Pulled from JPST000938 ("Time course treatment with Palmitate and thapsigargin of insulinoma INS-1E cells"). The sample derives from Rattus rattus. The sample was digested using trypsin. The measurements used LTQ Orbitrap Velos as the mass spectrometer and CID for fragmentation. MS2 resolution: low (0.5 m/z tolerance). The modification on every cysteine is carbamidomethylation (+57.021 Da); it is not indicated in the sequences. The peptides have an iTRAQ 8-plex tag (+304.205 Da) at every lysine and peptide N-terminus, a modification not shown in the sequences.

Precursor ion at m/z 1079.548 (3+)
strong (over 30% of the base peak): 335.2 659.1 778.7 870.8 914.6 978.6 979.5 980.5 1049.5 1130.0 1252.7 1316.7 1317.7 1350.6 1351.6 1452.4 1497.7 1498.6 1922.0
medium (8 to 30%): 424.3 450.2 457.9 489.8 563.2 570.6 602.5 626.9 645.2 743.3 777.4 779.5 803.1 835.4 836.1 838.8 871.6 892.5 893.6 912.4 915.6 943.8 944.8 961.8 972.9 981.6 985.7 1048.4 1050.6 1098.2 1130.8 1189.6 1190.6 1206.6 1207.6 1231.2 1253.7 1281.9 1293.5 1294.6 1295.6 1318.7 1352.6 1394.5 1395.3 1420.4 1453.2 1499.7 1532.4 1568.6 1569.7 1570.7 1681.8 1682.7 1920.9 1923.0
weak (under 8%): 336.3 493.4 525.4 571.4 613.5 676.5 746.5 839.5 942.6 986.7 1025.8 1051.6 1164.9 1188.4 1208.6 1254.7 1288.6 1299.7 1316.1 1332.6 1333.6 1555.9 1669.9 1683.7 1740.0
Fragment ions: y(2) 335.2; y(3) 450.2; b(6)(2+) 489.8; b(7)(2+) 525.4; y(4) 563.2; b(9)(2+) 602.5; b(10)(2+) 659.1; y(5) 676.5; y(6) 777.4; b(13)(2+) 778.7; b(15)(2+) 870.8; y(7) 892.5; y(7) M+1 893.6; y(17)(2+) 912.4; b(17)(2+) 972.9; b(6) 978.6; y(8) 979.5; y(8) M+1 980.5; b(7) 1049.5; b(7) M+1 1050.6; y(22)(2+) or b(20)(2+) 1130.0; y(10)-17 1189.6; y(10)-17 M+1 1190.6; y(10) 1206.6; y(10) M+1 1207.6; a(10) 1288.6; y(11) 1293.5; y(11) M+1 1294.6; b(10)-17 1299.7; b(10) 1316.7; b(10) M+1 1317.7; y(12)-18 1332.6; y(12) 1350.6; y(12) M+1 1351.6; b(25)(2+) 1394.5; y(13) 1497.7; b(13) 1555.9; y(14) 1568.6; y(15) 1681.8; y(15) M+1 1682.7; b(15) 1740.0; y(18) 1920.9
Match: RM(+15.99)PGTDAPGIPAALAFGSQVSDTLLDCR
Match confidence: 99%
Mods: oxidation on M2
Molecular formula: C131[13C]7H226N39[15N]O45S2
Monoisotopic mass: 3235.6272 Da
Backbone bonds with an ion: 18 of 27
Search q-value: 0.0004
Observed mass: 3235.622 Da
Residues the ladder does not order: R1-D6, P8-G9, Q19-V20, C27-R28